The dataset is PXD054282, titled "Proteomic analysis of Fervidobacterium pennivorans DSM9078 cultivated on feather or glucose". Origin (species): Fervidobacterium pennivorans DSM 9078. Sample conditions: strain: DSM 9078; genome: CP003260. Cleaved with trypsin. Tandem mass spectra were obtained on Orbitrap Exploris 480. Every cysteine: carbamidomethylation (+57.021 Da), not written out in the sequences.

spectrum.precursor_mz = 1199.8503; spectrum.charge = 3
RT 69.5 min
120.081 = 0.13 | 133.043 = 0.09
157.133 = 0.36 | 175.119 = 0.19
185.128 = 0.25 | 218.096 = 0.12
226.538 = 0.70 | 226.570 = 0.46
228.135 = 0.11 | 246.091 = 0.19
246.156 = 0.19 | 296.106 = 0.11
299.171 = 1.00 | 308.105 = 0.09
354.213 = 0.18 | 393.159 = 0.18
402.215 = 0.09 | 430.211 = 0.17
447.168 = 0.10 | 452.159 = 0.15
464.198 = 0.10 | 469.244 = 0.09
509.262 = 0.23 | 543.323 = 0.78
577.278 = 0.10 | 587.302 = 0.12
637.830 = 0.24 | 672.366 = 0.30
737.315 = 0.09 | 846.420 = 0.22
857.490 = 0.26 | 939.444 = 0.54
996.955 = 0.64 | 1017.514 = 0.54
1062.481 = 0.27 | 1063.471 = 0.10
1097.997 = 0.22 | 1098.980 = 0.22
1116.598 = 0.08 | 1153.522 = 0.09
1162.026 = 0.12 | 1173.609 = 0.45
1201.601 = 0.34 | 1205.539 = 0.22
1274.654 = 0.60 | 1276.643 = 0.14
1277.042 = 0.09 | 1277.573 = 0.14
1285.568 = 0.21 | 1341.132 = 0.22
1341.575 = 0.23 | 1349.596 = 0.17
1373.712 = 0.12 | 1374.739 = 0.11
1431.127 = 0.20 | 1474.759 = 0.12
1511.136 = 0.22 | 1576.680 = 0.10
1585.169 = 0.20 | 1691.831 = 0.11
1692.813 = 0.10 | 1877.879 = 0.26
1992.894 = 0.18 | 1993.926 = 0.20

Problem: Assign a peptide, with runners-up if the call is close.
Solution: ALNMFCYQCSQAMN[Deamidated]GEGCTVTGVCGKEPTVAR - 99%

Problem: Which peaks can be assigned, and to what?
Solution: 175.12 is y1; 246.16 is y2; 543.32 is y5; 672.37 is y6; 857.49 is y8; 1017.51 is y9; 509.26 is y9++; 1116.60 is y10; 1173.61 is y11; 587.30 is y11++; 1274.65 is y12; 637.83 is y12++; 1373.71 is y13; 1474.76 is y14; 1691.83 is y16; 846.42 is y16++; 1877.88 is y18; 939.44 is y18++; 1992.89 is y19; 996.96 is y19++; 1062.48 is y20++; 1098.00 is y21++; 1162.03 is y22++; 1205.54 is y23++; 1285.57 is y24++; 1349.60 is y25++; 1431.13 is y26++; 1511.14 is y27++; 185.13 is b2; 299.17 is b3; 430.21 is b4; 577.28 is b5; 737.32 is b6; 1153.52 is y22-NH3++; 1277.04 is y24-NH3++; 157.13 is a2; 402.22 is a4; 218.10 is int. NM-CO; 228.14 is int. LN; 246.09 is int. NM; 308.11 is int. FC; 393.16 is int. NMF; 447.17 is int. CSQA; 452.16 is int. CYQ; 120.08 is imm F; 133.04 is imm C(cam)